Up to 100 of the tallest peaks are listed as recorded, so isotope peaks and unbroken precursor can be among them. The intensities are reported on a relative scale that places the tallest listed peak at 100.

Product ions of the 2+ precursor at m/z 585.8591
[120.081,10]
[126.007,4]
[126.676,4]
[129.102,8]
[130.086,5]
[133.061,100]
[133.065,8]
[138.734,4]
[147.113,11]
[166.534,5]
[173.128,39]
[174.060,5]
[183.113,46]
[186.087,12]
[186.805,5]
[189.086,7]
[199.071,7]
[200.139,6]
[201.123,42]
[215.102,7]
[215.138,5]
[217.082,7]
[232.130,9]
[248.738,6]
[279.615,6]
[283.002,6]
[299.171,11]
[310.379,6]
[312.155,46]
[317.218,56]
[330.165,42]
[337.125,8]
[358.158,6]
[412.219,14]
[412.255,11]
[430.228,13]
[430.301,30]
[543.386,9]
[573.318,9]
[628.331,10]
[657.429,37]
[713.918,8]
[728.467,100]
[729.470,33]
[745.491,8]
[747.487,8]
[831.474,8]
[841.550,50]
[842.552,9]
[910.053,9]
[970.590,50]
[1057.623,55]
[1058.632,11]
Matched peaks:
y1-H2O 129.102
y1-NH3 130.086
y1 147.113
a2 173.128
b2-H2O 183.113
int(AN) 186.087
int(SE-CO) 189.086
int(SE-H2O) 199.071
b2 201.123
int(SE) 217.082
int(IAN) 299.171
b3-H2O 312.155
y3 317.218
b3 330.165
int(IANI) 412.255
y4 430.301
y5 543.386
b6 628.331
y6 657.429
y7 728.467
y7 13C 729.470
y8 841.550
y8 13C 842.552
y9 970.590
y10 1057.623
y10 13C 1058.632
Top hit: LSEIANIIGLK
ID confidence: firm, 99%
Matched intensity: 72%
Cleavages seen: 9 of 10
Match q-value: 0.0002
Protein: 4-hydroxy-tetrahydrodipicolinate synthase (dapA, A0A2K8UE41)
Residues: 151-161
Stretches of unproven order: G9-L10

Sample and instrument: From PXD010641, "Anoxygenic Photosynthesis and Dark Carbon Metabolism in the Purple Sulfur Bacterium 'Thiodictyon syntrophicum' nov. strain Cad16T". The biological source of the sample is Candidatus Thiodictyon syntrophicum str. Cad16. Purple sulfur bacterium str. Cad16T cultures were incubated in dialysis bags in the Lake Cadagno chemocline for three months. Samples were taken during day (light) and night (dark) to compare the proteome by label-free quantitative proteomics. The sample: strain: Cad16T; genome: GCA_002813775.1; material: cells from in situ dialysis bag culture; medium: autotrophic Pfennig's medium II; setting: Lake Cadagno chemocline, in situ. Digested with trypsin. MS/MS on Q Exactive, fragmentation by HCD.